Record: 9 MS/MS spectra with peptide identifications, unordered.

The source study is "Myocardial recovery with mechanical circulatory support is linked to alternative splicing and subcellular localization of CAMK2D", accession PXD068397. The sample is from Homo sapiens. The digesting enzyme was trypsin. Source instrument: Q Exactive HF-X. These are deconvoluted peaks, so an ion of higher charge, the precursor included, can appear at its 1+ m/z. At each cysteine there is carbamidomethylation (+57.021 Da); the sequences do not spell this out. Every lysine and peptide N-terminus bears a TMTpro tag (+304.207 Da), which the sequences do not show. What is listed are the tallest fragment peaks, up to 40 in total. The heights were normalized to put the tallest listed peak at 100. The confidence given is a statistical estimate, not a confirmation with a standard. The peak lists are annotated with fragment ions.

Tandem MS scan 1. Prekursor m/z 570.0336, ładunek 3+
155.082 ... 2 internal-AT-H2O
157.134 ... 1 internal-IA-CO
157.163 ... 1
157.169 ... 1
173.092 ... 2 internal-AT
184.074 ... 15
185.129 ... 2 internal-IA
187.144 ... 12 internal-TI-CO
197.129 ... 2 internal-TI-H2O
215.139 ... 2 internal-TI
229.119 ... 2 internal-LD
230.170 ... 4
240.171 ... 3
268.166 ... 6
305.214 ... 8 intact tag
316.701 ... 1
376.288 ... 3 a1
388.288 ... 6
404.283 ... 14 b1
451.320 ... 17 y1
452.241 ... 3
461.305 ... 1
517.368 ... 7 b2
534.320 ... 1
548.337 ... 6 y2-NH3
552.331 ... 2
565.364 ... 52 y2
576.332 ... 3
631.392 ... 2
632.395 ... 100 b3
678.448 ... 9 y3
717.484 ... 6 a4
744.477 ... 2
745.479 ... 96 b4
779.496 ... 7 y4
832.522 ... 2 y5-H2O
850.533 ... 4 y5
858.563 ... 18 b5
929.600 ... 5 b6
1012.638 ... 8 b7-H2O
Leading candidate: VLDIIATINK
Chance of being right: 99%
Other possibilities: none

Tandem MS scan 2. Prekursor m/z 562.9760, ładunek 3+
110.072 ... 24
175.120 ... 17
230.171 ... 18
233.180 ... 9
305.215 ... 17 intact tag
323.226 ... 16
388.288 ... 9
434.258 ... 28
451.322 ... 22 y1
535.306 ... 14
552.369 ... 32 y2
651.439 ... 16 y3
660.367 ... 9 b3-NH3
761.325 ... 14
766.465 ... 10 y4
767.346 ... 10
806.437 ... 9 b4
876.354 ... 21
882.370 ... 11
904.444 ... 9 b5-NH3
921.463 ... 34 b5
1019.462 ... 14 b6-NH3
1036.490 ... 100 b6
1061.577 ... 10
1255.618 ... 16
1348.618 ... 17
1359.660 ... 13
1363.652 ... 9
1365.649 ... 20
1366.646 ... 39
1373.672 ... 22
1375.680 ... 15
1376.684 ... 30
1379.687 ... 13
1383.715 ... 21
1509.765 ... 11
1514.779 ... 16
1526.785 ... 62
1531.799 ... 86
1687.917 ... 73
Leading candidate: SREEDDVTK
Chance of being right: 99%
Other possibilities: none

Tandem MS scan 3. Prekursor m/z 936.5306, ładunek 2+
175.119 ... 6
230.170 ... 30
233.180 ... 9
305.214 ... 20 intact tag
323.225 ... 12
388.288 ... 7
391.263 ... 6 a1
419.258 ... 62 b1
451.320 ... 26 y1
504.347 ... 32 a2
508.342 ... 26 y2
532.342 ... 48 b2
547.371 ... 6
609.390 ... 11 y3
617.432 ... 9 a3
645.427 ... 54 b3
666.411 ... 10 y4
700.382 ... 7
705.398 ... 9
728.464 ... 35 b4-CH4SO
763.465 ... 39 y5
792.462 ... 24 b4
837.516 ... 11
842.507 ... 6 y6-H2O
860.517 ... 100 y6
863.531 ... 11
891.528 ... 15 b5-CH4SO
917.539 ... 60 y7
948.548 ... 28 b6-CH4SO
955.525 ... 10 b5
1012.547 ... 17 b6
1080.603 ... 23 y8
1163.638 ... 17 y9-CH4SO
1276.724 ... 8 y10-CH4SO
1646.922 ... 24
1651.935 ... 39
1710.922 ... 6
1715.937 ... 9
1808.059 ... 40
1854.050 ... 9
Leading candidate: NILM[Oxidation]YGPPGTGK
Chance of being right: 99%
Other possibilities: none

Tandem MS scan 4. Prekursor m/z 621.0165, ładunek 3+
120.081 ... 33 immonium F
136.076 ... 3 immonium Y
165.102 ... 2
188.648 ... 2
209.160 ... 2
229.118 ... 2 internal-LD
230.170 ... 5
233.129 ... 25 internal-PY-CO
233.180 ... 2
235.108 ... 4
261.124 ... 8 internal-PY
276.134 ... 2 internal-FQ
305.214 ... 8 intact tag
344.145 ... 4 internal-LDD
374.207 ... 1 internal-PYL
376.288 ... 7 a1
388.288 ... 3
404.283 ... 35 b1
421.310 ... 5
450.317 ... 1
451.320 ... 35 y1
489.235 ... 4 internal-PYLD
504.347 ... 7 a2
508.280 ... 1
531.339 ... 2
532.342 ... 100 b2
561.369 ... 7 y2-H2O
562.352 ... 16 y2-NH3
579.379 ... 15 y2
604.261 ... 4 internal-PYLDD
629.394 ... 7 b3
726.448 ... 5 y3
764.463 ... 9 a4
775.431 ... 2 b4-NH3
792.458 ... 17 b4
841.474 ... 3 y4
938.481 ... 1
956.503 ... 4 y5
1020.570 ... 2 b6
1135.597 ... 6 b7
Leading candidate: VQPYLDDFQK
Chance of being right: 99%
Other possibilities: none

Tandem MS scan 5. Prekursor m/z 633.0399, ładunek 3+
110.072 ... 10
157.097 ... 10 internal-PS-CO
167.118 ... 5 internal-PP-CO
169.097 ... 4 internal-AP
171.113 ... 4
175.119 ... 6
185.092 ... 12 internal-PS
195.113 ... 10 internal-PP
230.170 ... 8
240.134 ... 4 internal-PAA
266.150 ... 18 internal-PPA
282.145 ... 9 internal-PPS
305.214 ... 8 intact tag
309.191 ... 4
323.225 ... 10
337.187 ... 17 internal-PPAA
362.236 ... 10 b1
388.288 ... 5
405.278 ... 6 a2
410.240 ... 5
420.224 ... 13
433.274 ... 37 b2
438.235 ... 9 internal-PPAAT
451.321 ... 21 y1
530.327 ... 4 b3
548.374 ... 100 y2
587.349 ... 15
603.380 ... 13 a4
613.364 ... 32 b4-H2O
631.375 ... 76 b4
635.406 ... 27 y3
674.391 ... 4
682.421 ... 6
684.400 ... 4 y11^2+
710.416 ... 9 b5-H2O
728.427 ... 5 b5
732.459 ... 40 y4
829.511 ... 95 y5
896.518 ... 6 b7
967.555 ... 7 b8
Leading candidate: GAPTPPAATPPSPK
Chance of being right: 99%
Other possibilities: none

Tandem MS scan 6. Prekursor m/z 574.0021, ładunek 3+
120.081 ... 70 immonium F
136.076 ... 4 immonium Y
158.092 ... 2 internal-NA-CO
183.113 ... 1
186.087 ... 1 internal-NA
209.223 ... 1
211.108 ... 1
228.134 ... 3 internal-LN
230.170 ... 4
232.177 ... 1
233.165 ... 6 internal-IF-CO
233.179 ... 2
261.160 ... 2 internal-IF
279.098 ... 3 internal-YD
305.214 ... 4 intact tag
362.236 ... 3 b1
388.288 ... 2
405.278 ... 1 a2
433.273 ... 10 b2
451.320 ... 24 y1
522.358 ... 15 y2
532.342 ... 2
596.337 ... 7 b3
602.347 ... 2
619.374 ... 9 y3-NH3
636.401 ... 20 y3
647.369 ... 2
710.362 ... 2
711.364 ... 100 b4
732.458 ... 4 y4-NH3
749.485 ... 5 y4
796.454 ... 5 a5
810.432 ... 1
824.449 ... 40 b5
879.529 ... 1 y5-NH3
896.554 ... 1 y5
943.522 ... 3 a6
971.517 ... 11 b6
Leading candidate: GAYDIFLNAK
Chance of being right: 99%
Other possibilities: none

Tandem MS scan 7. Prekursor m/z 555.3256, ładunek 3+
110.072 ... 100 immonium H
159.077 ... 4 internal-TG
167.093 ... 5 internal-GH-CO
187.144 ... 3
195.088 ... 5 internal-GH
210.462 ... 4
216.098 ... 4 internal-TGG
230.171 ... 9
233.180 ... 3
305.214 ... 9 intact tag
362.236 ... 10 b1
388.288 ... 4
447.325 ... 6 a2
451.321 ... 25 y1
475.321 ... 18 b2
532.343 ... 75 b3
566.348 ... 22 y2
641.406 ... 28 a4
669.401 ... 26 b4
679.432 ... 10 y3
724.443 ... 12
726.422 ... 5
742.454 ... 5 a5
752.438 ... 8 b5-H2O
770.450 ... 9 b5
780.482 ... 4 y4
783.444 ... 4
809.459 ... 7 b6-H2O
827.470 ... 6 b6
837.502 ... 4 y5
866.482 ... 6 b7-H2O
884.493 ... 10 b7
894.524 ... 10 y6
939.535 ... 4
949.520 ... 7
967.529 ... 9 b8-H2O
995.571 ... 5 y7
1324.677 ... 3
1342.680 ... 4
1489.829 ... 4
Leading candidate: GLGHTGGTLDK
Chance of being right: 99%
Other possibilities: none

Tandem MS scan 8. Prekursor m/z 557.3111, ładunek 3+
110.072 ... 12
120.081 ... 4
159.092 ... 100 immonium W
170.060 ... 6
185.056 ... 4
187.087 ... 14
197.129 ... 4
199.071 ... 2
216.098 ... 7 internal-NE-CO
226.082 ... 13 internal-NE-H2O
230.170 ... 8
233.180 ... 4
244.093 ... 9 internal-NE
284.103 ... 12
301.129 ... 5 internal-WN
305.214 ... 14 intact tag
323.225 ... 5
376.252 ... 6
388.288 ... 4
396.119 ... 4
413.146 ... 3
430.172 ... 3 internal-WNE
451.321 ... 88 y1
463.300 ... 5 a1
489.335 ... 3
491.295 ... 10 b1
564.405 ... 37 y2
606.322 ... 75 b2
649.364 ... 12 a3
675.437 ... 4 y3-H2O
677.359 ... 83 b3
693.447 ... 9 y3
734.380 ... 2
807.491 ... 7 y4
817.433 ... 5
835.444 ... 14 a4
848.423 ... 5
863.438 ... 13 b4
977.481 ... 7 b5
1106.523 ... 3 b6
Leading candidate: WDAWNELK
Chance of being right: 99%
Other possibilities: none

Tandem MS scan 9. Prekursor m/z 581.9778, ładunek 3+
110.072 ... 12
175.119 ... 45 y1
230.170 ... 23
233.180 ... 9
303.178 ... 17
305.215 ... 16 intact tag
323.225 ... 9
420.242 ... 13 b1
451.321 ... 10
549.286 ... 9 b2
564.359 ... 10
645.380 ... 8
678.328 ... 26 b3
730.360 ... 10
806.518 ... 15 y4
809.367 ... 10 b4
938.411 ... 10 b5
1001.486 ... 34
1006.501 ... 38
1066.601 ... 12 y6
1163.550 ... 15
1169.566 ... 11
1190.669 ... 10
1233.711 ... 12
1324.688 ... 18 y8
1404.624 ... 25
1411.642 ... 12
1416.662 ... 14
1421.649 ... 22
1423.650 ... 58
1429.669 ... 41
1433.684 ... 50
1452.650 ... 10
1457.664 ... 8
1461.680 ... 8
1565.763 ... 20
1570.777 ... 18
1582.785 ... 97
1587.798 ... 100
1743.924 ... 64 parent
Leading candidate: DEEMEQAKR
Chance of being right: 99%
Other possibilities: none